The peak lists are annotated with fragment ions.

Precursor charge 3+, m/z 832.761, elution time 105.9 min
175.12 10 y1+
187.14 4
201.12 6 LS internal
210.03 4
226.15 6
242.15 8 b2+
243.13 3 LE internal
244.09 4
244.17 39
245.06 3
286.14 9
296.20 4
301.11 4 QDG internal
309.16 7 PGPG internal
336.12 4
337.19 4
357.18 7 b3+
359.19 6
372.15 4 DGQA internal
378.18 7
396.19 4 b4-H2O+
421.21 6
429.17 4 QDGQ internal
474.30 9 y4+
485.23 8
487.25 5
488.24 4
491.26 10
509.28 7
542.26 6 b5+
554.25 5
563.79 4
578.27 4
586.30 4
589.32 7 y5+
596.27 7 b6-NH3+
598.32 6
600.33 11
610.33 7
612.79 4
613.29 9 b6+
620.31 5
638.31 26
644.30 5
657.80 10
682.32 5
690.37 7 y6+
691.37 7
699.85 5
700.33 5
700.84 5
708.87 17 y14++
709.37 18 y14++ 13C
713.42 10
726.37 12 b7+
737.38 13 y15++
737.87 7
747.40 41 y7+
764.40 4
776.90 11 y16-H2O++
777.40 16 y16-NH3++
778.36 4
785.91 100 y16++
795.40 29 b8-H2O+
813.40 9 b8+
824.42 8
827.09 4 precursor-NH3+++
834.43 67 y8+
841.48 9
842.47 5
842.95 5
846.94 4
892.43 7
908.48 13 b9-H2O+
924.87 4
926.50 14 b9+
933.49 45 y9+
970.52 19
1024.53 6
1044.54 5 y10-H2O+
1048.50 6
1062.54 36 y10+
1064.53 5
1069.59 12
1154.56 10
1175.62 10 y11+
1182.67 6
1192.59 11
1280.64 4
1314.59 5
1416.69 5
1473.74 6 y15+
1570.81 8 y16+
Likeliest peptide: LQDGQALSIPGPGSLEVSGTDSIVR (probable, 90%)
Mods: none
Elemental formula: C106H178N30O39
Calculated monoisotopic mass: 2495.2867 Da
Source protein: Monofunctional C1-tetrahydrofolate synthase, mitochondrial (Mthfd1l, G3GU10)
Location: 49-73
Species: Cricetulus griseus
Measured neutral mass: 2495.261 Da
Probably mixed in: IGDYVQQHGGVC(+57.02)LVEQLLQDPK, charge 3, m/z 832.75; its peaks: y2+ 244.17, b3+ 286.14, y3+ 359.19, y4+ 487.25, y5+ 600.33, y6+ 713.42, y7+ 841.48, y8+ 970.52, y9+ 1069.59, b11+ 1154.56, y10+ 1182.67, b12+ 1314.59

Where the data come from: Sample species: Cricetulus griseus. Experimental condition: strain: CHO-K1 (monoclonal antibody producing); material: cells; medium: SFM-II; treatment: 37 °C (no shift). Cleavage enzyme: trypsin. Setup: Orbitrap Eclipse, HCD.